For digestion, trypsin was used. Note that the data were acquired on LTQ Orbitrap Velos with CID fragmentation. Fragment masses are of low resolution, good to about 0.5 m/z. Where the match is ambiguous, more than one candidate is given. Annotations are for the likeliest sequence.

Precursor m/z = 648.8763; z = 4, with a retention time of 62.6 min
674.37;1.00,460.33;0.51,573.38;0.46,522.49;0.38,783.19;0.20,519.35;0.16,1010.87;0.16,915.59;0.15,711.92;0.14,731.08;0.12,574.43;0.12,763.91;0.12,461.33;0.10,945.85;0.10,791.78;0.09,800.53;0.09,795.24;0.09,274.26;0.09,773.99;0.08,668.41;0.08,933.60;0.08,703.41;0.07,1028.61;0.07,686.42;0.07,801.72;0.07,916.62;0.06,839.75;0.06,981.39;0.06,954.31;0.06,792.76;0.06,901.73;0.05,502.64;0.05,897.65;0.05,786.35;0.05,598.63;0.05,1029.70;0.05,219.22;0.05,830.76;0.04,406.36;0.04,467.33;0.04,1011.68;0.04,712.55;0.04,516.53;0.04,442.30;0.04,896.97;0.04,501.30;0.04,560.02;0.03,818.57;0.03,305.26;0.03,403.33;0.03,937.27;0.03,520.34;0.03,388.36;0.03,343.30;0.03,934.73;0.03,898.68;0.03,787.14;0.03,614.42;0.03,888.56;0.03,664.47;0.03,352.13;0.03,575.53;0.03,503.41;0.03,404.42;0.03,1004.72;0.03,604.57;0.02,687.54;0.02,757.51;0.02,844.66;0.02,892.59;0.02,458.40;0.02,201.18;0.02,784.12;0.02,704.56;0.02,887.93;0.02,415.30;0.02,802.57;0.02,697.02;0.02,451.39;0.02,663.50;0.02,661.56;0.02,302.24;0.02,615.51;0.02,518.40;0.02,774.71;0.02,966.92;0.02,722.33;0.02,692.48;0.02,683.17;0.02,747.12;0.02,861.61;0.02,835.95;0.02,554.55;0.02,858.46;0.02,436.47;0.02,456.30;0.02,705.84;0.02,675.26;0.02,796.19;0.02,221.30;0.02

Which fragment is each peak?
274.26 (y2 +VR) | 403.33 (y3 +E) | 460.33 (y4 +G) | 573.38 (y5 +L) | 686.42 (y6 +L) | 800.53 (y7 +N) | 915.59 (y8 +D) | 1028.61 (y9 +L) | 731.08 (y10^2+ +K[iTRAQ8plex]) | 795.24 (y11^2+ +Q) | 945.85 (y14^2+ +DDA) | 406.36 (b1 +[iTRAQ8plex]-T) | 519.35 (b2 +L) | 818.57 (b5 +LAD) | 933.60 (b6 +D) | 783.19 (b9^2+ +AQK[iTRAQ8plex]) | 1010.87 (b13^2+) | 442.30 (y4-18) | 668.41 (y6-18) | 614.42 (b3-18) | 773.99 (b9-18^2+) | 461.33 (y4 13C) | 520.34 (b2 13C) | 574.43 (y5 13C) | 687.54 (y6 13C) | 916.62 (y8 13C) | 934.73 (b6 13C) | 1029.70 (y9 13C)

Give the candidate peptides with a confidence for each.
[iTRAQ8plex]-TLLADDAQK[iTRAQ8plex]LDNLLGEVR
Assignment confidence: very strong